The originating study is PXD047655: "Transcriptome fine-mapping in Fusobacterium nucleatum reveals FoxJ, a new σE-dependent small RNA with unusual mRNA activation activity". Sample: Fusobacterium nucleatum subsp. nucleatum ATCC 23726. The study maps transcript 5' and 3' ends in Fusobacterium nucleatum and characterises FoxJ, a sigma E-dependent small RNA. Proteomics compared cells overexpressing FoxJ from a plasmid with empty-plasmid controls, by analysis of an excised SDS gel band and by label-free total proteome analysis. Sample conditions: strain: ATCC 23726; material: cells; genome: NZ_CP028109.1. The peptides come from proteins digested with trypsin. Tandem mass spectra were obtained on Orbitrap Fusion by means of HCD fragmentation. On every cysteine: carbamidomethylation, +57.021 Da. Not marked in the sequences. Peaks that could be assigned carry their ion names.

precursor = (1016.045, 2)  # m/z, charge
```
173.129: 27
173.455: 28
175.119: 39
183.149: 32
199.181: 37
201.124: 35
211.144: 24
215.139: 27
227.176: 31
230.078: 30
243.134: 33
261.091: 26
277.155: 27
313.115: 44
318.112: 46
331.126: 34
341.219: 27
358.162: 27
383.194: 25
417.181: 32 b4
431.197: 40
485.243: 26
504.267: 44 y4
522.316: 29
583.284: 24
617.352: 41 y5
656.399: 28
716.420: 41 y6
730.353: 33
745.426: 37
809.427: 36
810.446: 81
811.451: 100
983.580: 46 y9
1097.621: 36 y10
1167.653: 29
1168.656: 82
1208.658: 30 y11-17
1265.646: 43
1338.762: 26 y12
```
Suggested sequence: VGMELYLQNGPIVIDEIK (probable)
Chemical formula: C92H151N21O28S
Matched intensity: 20%
Bond coverage: 7 of 17
Precursor neutral mass: 2030.075 Da
Order not fixed by the main ion series: V1-E4, L5-Y6, L7-Q8, G10-I12, D15-K18